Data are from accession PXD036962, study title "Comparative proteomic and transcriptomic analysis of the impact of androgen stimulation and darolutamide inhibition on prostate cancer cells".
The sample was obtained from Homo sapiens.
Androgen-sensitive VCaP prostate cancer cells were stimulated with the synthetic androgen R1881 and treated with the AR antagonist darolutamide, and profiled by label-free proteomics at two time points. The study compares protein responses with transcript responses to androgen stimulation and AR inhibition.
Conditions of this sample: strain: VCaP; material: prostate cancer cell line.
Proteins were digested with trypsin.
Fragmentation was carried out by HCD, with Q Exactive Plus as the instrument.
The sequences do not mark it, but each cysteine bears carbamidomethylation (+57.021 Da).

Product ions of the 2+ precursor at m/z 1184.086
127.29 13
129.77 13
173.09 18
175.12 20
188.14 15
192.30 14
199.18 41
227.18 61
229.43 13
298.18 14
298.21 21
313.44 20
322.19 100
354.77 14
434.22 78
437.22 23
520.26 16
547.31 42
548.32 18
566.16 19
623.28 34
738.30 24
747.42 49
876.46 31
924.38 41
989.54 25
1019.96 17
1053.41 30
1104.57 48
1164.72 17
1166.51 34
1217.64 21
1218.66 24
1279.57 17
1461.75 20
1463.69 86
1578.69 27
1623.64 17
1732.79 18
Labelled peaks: 199.18 (a2); 227.18 (b2); 298.21 (b3); 434.22 (y4); 547.31 (y5); 747.42 (y7); 876.46 (y8); 989.54 (y9); 1104.57 (y10); 1461.75 (y13)
ID: LLASEGSTM[Oxidation]DEIDLESILGETK
Chance of being right: 90%
Molecular formula: C99H167N23O41S
Calculated monoisotopic mass: 2366.1411 Da
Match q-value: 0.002
Species: Homo sapiens